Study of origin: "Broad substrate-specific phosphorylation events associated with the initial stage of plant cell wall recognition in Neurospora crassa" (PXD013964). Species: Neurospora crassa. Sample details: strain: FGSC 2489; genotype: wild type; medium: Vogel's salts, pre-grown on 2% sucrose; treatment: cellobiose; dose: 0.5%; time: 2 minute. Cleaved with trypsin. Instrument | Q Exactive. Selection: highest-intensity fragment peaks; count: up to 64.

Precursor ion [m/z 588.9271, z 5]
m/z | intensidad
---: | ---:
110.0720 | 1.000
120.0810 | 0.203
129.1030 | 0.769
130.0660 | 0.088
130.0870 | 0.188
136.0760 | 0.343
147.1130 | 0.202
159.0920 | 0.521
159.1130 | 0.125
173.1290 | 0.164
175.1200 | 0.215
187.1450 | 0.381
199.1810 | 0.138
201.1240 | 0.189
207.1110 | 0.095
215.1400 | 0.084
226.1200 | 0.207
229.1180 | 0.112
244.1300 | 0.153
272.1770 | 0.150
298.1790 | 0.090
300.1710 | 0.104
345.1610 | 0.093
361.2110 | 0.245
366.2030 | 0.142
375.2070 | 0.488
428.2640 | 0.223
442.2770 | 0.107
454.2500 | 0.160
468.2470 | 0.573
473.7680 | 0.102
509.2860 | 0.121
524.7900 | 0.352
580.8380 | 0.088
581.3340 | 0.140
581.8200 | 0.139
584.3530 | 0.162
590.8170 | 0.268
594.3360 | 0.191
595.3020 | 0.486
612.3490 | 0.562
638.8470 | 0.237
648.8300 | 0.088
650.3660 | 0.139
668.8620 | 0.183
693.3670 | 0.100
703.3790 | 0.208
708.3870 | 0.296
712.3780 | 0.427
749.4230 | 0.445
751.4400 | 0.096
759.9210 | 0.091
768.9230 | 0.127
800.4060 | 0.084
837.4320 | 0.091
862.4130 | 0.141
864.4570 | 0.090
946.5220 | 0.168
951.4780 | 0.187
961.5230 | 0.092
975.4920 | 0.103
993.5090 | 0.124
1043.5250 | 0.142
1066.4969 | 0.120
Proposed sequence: RLSAPSHWLLDKLSGVYAPRPSAGPHK (99%)
Modified residues: none | Matched intensity: 64% | Cleavages seen: 15 of 26 | From protein: 40S ribosomal protein S4 (NCU02181, Q7SE03) | Protein positions: 11-37 | Protein's organism: Neurospora crassa | Residues whose order the peaks leave open: R1-A4, P5-S6, G15-V16, Y17-A18, P19-R20, P21-S22, A23-H26
Peak annotations: 147.1130 (y1), 509.2860 (y5), 693.3670 (y7), 946.5220 (y9), 473.7680 (y9^2), 590.8170 (y11^2), 668.8620 (y13^2), 712.3780 (y14^2), 768.9230 (y15^2), 428.2640 (b4), 612.3490 (b6), 375.2070 (b7^2), 468.2470 (b8^2), 524.7900 (b9^2), 581.3340 (b10^2), 638.8470 (b11^2), 129.1030 (y1-H2O), 130.0870 (y1-NH3), 703.3790 (y14-H2O^2), 759.9210 (y15-H2O^2), 594.3360 (b6-H2O), 366.2030 (b7-H2O^2), 584.3530 (a6), 173.1290 (int(LS-CO)), 201.1240 (int(LS)), 226.1200 (int(AGP)), 229.1180 (int(LD)), 244.1300 (int(DK)), 272.1770 (int(WL-CO)), 300.1710 (int(WL)), 110.0720 (immonium H), 136.0760 (immonium Y), 159.0920 (immonium W)